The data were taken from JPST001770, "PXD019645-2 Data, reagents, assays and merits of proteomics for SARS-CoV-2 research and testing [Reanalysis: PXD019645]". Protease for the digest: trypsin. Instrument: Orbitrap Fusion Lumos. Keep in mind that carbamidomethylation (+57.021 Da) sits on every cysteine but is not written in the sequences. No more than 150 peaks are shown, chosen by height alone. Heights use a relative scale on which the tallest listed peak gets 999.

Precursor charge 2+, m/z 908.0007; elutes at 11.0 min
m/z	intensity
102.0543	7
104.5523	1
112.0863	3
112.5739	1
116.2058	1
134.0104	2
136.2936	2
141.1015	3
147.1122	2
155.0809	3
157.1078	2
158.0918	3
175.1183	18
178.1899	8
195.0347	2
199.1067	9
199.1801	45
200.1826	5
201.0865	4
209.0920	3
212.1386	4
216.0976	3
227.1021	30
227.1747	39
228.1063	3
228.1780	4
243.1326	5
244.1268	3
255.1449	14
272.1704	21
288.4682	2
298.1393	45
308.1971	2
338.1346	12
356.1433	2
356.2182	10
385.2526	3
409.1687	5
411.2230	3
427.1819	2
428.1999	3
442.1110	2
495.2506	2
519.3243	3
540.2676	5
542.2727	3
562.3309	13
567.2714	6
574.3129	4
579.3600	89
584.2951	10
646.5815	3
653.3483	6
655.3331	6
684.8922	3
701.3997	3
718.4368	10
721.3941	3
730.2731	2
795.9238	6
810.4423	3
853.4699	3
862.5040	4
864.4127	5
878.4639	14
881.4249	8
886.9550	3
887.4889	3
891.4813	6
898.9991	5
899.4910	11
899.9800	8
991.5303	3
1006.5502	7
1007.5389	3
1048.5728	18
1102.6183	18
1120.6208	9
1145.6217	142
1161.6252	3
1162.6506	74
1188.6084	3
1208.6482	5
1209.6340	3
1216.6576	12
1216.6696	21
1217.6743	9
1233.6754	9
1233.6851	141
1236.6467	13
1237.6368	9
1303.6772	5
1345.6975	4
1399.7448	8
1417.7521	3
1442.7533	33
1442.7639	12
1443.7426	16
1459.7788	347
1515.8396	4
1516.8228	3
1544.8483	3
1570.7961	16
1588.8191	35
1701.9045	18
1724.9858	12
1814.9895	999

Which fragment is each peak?
- imm. E, 102.0543
- imm. R-NH3, 112.0863
- internal-PG, 155.0809
- y1-H2O, 157.1078
- y1-NH3, 158.0918
- y1, 175.1183
- internal-EP-CO, 199.1067
- a2, 199.1801
- a2 M+1, 200.1826
- internal-EA, 201.0865
- internal-EP-H2O, 209.0920
- internal-EP, 227.1021
- b2, 227.1747
- internal-EP M+1, 228.1063
- b2 M+1, 228.1780
- internal-LE, 243.1326
- y2-NH3, 255.1449
- y2, 272.1704
- internal-PEA, 298.1393
- internal-PPL, 308.1971
- internal-EPE-H2O, 338.1346
- internal-EPE, 356.1433
- b3, 356.2182
- y3, 385.2526
- internal-EPEA, 427.1819
- y5-NH3, 562.3309
- y5, 579.3600
- internal-PGLCR, 584.2951
- b6, 653.3483
- y6-NH3, 718.4368
- y13-H2O^2, 721.3941
- y7-NH3, 878.4639
- prec-H2O^2, 898.9991
- prec-NH3^2, 899.4910
- y9-NH3, 1048.5728
- y10-NH3, 1145.6217
- y10, 1162.6506
- a11, 1208.6482
- y11-NH3, 1216.6576
- y11, 1233.6851
- b11, 1236.6467
- y12-NH3, 1345.6975
- y13-NH3, 1442.7533
- y13, 1459.7788
- y14, 1588.8191
- y15, 1701.9045
- prec, 1814.9895

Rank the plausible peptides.
* LLEPEAPGLCRPPLPR	near certain